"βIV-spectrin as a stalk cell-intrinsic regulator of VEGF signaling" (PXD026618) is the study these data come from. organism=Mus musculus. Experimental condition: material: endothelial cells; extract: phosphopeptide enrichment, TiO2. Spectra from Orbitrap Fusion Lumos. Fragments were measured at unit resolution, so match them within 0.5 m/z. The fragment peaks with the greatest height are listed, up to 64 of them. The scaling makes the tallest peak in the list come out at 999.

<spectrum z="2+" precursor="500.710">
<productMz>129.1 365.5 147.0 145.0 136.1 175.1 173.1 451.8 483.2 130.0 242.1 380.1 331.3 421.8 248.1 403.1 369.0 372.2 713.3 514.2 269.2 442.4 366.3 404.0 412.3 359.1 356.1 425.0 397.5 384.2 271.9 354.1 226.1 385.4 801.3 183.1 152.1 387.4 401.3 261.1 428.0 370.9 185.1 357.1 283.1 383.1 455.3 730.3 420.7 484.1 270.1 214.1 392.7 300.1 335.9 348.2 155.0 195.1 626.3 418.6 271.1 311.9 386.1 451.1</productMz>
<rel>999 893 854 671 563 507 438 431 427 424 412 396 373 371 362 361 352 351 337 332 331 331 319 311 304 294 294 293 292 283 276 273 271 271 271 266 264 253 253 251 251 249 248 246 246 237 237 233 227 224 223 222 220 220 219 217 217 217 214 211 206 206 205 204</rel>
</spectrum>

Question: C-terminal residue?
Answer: Lysine, i.e. K.

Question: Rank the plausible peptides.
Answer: TAS[Phospho]FHETK
Estimated confidence: firm

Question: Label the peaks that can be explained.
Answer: 129.1 (y1-H2O); 145.0 (a2); 147.0 (y1); 155.0 (b2-H2O); 173.1 (b2); 242.1 (b3-H3PO4); 248.1 (y2); 331.3 (y5²⁺); 359.1 (y3-H2O); 451.8 (p-H3PO4²⁺); 514.2 (y4); 730.3 (y6-H3PO4); 801.3 (y7-H3PO4)

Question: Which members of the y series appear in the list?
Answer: y1, y2, y4 and y5.

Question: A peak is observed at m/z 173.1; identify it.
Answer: m/z 173.1 is assigned as b2, that is, the first 2 residues (TA), charge 1+.

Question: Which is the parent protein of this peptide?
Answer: Thrombospondin type-1 domain-containing protein 1 (Thsd1, Q9JM61), residues 652 to 659.

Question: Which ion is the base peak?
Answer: The annotation at m/z 129.1 is y1-H2O, which stands for the last residue (K), charge 1+ after loss of water.